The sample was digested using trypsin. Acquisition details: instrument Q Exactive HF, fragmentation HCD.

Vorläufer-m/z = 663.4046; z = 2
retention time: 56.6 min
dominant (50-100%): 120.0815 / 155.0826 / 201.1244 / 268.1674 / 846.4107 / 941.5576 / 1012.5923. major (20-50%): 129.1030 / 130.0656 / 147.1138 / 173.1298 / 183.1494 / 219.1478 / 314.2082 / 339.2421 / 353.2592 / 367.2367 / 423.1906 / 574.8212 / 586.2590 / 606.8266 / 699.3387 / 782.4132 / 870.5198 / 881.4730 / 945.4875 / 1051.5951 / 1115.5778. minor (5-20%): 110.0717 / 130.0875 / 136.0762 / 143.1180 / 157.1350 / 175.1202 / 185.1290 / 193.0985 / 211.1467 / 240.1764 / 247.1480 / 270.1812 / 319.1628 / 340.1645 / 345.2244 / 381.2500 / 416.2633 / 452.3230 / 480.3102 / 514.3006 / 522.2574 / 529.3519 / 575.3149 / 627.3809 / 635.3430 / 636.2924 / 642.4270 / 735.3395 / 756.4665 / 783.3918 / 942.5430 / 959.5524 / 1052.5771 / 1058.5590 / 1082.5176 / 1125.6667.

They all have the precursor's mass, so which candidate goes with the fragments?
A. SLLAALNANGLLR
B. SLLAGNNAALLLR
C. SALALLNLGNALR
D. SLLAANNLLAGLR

D, i.e. SLLAANNLLAGLR. b and y ions with a match: 7 for A, 6 for B, 2 for C and 12 for D.

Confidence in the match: very strong
Assignments: 173.1298 [a2] | 175.1202 [y1] | 201.1244 [b2] | 314.2082 [b3] | 345.2244 [y3] | 367.2367 [b4-H2O] | 416.2633 [y4] | 529.3519 [y5] | 642.4270 [y6] | 756.4665 [y7] | 870.5198 [y8] | 941.5576 [y9] | 1012.5923 [y10] | 1125.6667 [y11]